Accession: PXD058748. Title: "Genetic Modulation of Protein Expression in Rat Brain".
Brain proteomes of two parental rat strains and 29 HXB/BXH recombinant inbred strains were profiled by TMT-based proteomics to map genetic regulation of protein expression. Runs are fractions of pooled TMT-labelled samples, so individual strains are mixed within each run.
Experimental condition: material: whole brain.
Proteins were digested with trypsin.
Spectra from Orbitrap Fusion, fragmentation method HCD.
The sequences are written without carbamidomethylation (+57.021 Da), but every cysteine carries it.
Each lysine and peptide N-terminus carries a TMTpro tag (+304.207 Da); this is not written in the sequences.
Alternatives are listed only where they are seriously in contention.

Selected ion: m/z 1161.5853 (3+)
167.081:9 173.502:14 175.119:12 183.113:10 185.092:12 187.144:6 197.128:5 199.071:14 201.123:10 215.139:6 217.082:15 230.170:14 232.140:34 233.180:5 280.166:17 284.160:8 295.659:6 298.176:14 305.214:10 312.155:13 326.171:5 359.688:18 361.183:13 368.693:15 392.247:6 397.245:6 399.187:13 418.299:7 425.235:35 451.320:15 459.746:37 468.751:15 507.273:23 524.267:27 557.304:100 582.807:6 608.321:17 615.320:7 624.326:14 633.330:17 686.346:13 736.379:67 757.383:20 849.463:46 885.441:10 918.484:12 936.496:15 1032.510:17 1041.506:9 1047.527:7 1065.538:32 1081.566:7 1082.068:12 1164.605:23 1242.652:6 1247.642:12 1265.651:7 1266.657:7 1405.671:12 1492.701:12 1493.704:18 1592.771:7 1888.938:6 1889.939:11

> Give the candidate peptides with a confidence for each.
SDTQLSEVTLSEPSIVSGTSQFQAEPVEGR (0.99)

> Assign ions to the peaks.
167.081 int(PS-H2O), 175.119 y1, 183.113 int(LS-H2O), 185.092 int(PS), 187.144 int(TL-CO), 197.128 int(PV), 199.071 int(DT-H2O), 201.123 int(LS), 215.139 int(TL), 217.082 int(DT), 232.140 y2, 280.166 int(PSI-H2O), 298.176 int(PSI), 305.214 intact tag, 326.171 int(EPV), 361.183 y3, 392.247 b1, 397.245 int(PSIV), 507.273 b2, 557.304 y5, 608.321 b3, 686.346 y6, 736.379 b4, 757.383 y7, 849.463 b5, 885.441 y8, 918.484 b6-H2O, 936.496 b6, 1032.510 y9, 1047.527 b7-H2O, 1065.538 b7, 1164.605 b8, 1247.642 b9-H2O, 1265.651 b9, 1266.657 b9 iso1, 1405.671 y13, 1492.701 y14, 1493.704 y14 iso1, 1888.938 y18, 1889.939 y18 iso1

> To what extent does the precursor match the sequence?
Against the calculated m/z of 1161.5868, the error is -1.3 ppm.

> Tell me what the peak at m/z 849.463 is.
Assignment for m/z 849.463: b5, i.e. the first 5 residues (SDTQL), charge 1+.

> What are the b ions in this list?
b1, b2, b3, b4, b5, b6, b7, b8 and b9.